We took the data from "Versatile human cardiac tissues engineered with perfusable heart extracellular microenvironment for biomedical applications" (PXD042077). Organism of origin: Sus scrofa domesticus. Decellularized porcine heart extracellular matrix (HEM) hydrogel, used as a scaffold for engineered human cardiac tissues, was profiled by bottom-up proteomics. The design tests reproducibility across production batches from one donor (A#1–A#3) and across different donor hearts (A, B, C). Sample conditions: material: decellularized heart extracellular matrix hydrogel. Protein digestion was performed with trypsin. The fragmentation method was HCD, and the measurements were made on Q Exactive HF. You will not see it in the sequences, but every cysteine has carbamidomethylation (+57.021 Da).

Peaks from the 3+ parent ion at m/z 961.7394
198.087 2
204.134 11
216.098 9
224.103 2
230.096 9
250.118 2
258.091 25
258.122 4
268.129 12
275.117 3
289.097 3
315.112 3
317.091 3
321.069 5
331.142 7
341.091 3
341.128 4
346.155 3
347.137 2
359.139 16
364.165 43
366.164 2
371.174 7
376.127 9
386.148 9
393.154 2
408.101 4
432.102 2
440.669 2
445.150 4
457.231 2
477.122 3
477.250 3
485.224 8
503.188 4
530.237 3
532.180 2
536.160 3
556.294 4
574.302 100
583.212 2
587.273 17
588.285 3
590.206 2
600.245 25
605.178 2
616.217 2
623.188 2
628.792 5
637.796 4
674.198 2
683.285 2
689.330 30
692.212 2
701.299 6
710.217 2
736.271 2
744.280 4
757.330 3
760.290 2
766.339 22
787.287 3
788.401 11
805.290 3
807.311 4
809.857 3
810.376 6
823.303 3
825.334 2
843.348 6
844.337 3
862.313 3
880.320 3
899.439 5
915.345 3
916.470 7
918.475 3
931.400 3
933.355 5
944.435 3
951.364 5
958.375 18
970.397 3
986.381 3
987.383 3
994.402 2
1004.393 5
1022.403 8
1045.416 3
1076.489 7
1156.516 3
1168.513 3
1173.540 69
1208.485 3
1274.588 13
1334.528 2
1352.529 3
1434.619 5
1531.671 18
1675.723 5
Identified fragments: b(2)-H2O (198.087), y(2) (204.134), b(2) (216.098), internal-PC-CO (230.096), internal-PC (258.091), internal-AW (258.122), internal-QC (289.097), internal-CC (321.069), internal-WGS (331.142), internal-PCT-H2O (341.128), y(3)-H2O (346.155), y(3)-NH3 (347.137), internal-PCT (359.139), y(3) (364.165), internal-PIC (371.174), b(3) (376.127), internal-PCQ (386.148), internal-CCS (408.101), y(4) (477.250), internal-CQVD (503.188), y(9)-NH3^2+ (530.237), b(4) (536.160), y(5) (574.302), y(10)^2+ (587.273), internal-PCQVD (600.245), b(5)-H2O (605.178), b(5) (623.188), y(11)-H2O^2+ (628.792), y(11)^2+ (637.796), y(6) (689.330), b(6)-H2O (692.212), b(6) (710.217), internal-PCTPCQ (744.280), y(13)-H2O^2+ (757.330), y(13)^2+ (766.339), y(7) (788.401), b(7)-H2O (805.290), y(14)^2+ (809.857), b(7) (823.303), b(8)-H2O (862.313), y(8)-NH3 (899.439), y(16)^2+ (931.400), b(9)-H2O (933.355), b(9) (951.364), a(10) (994.402), b(10)-H2O (1004.393), b(10) (1022.403), y(9) (1076.489), y(10)-NH3 (1156.516), y(10) (1173.540), b(11) (1208.485), y(11) (1274.588), b(13)-H2O (1334.528), b(13) (1352.529), y(12) (1434.619), y(13) (1531.671), y(15) (1675.723)
Assignment: SQCCSSLGAAWGSPCTPCQVDPICGK (secure)
Error: +1.7 ppm; Explained intensity: 79%; Bonds covered: 21 of 25; Neutral mass: 2882.196 Da; Residues the ladder does not order: S1-Q2, G8-A9, C18-Q19, G25-K26